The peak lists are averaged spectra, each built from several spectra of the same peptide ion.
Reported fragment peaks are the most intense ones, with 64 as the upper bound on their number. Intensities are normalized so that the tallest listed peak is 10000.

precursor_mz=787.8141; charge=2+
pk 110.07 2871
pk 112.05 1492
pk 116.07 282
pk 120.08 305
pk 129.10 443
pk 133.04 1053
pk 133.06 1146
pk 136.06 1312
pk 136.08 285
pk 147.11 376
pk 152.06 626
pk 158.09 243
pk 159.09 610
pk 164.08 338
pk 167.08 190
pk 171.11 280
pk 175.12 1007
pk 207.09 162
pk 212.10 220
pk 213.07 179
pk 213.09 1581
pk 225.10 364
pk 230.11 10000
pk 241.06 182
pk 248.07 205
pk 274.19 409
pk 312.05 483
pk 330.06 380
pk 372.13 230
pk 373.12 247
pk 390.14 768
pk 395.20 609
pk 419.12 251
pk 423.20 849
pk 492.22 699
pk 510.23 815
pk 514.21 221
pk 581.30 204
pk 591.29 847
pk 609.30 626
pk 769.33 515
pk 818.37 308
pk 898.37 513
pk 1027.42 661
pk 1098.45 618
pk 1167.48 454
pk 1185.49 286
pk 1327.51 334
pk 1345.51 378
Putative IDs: {"N[Deamidated]GLHSVC[Carbamidomethyl]EEASC[Carbamidomethyl]PN": "almost certain"}
Modifications: deamidation on N1, carbamidomethylation on C7 and carbamidomethylation on C12
Elemental formula: C61H95N19O26S2
Theoretical neutral mass: 1573.6137 Da
Explained intensity: 75%
Protein: Lipoyl synthase (lipA, P60716)
Stretches of unproven order: N1-H4
Assignments: 133.06 y1, 230.11 y2, 390.14 y3, 423.20 b4, 510.23 b5, 609.30 b6, 769.33 b7, 898.37 b8, 1027.42 b9, 514.21 b9 2+, 1098.45 b10, 1185.49 b11, 1345.51 b12, 212.10 y2-H2O, 213.09 y2-NH3, 372.13 y3-H2O, 373.12 y3-NH3, 492.22 b5-H2O, 591.29 b6-H2O, 1167.48 b11-H2O, 1327.51 b12-H2O, 395.20 a4, 581.30 a6, 171.11 internal GL, 207.09 internal HS-H2O, 225.10 internal HS, 248.07 internal SC[Carbamidomethyl], 419.12 internal C[Carbamidomethyl]EE, 110.07 H immonium, 133.04 C(cam) immonium

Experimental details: Sample: Escherichia coli. Precursor fragmentation: HCD.